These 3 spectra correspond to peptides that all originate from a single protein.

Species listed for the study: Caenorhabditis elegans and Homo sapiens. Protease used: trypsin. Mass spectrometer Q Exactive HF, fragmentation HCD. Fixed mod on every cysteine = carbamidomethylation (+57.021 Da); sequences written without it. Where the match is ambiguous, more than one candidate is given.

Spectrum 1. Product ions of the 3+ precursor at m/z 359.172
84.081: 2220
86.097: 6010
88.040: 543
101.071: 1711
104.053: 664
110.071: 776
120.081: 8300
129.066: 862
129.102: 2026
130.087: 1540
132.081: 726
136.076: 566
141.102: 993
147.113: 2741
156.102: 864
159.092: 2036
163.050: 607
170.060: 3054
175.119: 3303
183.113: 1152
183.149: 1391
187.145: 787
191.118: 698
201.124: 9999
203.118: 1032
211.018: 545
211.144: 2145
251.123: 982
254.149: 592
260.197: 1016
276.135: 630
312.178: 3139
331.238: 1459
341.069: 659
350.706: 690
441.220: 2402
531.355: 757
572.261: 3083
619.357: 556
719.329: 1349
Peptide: DLGAFMEHR (prob. 99%)
Peak assignments:
  201.124 a2
  120.081 immonium F
  86.097 immonium L/I
  175.119 y1
  312.178 y2
  572.261 y4
  441.220 y3
  101.071 int(GA-CO)
  719.329 y5
  129.066 int(GA)
  110.071 immonium H
  104.053 immonium M
  276.135 int(GAF)
  88.040 a1

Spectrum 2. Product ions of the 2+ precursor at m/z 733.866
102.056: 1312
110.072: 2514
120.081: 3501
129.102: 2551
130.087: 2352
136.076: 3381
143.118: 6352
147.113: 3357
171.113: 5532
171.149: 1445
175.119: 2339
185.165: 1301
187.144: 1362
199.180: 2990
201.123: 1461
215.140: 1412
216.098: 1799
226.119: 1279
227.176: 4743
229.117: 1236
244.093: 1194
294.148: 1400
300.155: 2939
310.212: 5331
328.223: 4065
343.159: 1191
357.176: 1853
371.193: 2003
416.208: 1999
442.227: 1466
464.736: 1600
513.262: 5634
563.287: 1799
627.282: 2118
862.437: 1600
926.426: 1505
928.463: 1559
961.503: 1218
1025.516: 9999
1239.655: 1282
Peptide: AVEAAVDAIGFEM[Oxidation]K (prob. 99%)
Peak assignments:
  143.118 a2
  171.113 b2
  120.081 immonium F
  147.113 y1
  300.155 b3
  129.102 y1-H2O
  130.087 y1-NH3
  627.282 y5
  371.193 b4
  357.176 int(AAVD)
  563.287 y5-CH4SO
  926.426 y8
  442.227 b5
  201.123 int(VE-CO)
  294.148 y2
  102.056 immonium E
  229.117 int(VE)
  961.503 y9-CH4SO

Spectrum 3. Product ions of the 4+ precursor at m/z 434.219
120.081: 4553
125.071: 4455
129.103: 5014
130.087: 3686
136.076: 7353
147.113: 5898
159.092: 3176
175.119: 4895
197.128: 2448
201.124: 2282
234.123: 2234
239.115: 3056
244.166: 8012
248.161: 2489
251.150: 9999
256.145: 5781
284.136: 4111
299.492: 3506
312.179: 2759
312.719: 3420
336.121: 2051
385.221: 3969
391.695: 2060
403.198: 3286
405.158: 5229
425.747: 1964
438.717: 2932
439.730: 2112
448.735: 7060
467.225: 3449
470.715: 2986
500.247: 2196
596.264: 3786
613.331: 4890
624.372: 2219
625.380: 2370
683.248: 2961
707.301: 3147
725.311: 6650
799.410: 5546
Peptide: LHTDEELPWLDHTK (prob. 99%)
Peak assignments:
  251.150 b2
  448.735 y7 2+
  725.311 b6
  147.113 y1
  799.410 y6
  129.103 y1-H2O
  613.331 y5
  385.221 y3
  596.264 b5
  130.087 y1-NH3
  299.492 y7 3+
  467.225 b4
  159.092 immonium W
  707.301 b6-H2O
  239.115 int(HT)
  248.161 y2
  500.247 y4
  439.730 y7-H2O 2+
  391.695 y6-NH3 2+

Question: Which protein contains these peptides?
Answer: FERM domain-containing protein (tln-1, G5EGK1, Caenorhabditis elegans).